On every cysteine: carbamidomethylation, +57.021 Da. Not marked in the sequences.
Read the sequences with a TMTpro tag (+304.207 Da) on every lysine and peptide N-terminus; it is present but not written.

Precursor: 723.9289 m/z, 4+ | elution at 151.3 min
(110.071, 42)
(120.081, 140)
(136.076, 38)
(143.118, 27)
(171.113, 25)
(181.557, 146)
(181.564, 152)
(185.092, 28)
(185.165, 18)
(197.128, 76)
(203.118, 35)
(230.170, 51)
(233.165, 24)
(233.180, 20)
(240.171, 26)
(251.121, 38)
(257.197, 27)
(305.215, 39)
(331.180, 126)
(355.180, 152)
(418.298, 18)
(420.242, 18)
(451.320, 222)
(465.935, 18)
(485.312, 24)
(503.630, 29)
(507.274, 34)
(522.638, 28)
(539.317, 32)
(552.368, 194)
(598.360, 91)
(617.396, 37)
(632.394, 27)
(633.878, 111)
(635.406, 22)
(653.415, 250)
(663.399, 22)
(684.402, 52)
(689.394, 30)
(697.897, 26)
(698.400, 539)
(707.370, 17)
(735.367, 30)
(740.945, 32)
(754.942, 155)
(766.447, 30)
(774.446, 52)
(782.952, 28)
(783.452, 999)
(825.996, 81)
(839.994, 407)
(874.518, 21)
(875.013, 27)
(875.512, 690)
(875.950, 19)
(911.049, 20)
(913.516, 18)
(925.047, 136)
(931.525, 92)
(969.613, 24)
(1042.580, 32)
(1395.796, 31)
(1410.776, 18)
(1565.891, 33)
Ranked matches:
1. QGLRPIPEAEIGLAVIFMTTK - 0.99
PTMs: only the fixed ones
Elemental formula: C120[13C]14H224N28[15N]4O35S
Explained intensity: 74%
Bonds covered: 13 of 20
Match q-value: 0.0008
Protein's organism: Homo sapiens
Observed mass: 2891.686 Da
Peak labels: 451.320 y1, 552.368 y2, 653.415 y3, 931.525 y5, 969.613 b6, 485.312 b6^2+, 598.360 b8^2+, 633.878 b9^2+, 1395.796 b10, 698.400 b10^2+, 754.942 b11^2+, 1565.891 b12, 783.452 b12^2+, 839.994 b13^2+, 875.512 b14^2+, 925.047 b15^2+, 635.406 y3-H2O, 766.447 y4-H2O, 913.516 y5-H2O, 684.402 y10-NH3^2+, 740.945 y11-NH3^2+, 689.394 b10-H2O^2+, 774.446 b12-H2O^2+, 143.118 int GL-CO, 171.113 int GL, 120.081 F immonium, 305.215 cleaved tag

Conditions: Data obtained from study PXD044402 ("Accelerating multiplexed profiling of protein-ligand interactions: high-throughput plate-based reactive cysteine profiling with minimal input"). Sample species: Homo sapiens. Sample details: strain: HEK293T; material: cell lysate; extract: DBIA-labelled cysteine peptides, streptavidin enrichment. Proteolysis: trypsin. Instrument: Orbitrap Eclipse, HCD.